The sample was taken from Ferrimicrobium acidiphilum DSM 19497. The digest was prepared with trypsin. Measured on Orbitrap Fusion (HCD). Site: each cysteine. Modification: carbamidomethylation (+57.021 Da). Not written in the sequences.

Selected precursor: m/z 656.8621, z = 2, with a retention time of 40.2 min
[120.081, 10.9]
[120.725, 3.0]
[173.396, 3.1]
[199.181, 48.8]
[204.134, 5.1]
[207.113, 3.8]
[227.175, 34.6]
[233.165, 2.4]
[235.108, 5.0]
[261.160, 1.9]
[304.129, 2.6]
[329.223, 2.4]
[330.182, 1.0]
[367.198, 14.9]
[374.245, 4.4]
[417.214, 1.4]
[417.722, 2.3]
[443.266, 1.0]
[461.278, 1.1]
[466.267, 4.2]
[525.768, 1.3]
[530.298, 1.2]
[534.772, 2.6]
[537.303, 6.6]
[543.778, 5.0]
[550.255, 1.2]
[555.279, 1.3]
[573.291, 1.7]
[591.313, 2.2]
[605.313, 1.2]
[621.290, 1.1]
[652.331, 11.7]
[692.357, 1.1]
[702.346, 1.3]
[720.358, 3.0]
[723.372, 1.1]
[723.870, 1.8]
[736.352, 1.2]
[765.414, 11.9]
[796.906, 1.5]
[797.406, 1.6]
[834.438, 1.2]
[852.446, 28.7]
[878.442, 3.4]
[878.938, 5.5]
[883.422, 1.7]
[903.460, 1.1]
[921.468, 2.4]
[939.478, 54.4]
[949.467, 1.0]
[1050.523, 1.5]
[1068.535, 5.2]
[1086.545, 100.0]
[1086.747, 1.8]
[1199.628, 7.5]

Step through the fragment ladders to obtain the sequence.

Precursor neutral mass is 1311.710 Da (m/z 656.8621, charge state 2+).

Beginning at water plus a proton (19.018), read the y ions from the C-terminus:
y2 204.134: +185.116 = possibly G + K (order not shown)
y3 367.198: +163.064 = Y
y4 466.267: +99.069 = V
y5 537.303: +71.036 = A
y6 652.331: +115.028 = D
y7 765.414: +113.083 = L/I
y8 852.446: +87.032 = S
y9 939.478: +87.032 = S
y10 1086.545: +147.067 = F
y11 1199.628: +113.083 = L/I
Gap between the last y ion and the whole peptide (MH+): 113.09 = L/I

b series (read from the N-terminus; start 1.007, a proton):
b2 227.175: +226.168 = possibly L/I + L/I
b3 374.245: +147.070 = F
b4 461.278: +87.033 = S

Putting the steps together: LLFSSLDAVY{185.116}. This is not a full sequence. Any L could be I.

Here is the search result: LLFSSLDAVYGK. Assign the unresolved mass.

Gap 185.116 -> GK (185.116)
Peptide mass: 1311.707 Da (calculated).

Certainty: 99%
Peak identities: {"120.08": "F immonium", "199.18": "a2", "204.13": "y2", "207.11": "int(FS-CO)", "227.18": "b2", "233.17": "int(LF-CO)", "235.11": "int(FS)", "261.16": "int(LF)", "367.20": "y3", "374.25": "b3", "417.72": "y8-H2O++", "443.27": "b4-H2O", "461.28": "b4", "466.27": "y4", "530.30": "b5-H2O", "534.77": "y10-H2O++", "537.30": "y5", "543.78": "y10++", "591.31": "y11-H2O++", "652.33": "y6", "765.41": "y7", "834.44": "y8-H2O", "852.45": "y8", "921.47": "y9-H2O", "939.48": "y9", "1068.54": "y10-H2O", "1086.55": "y10", "1199.63": "y11"}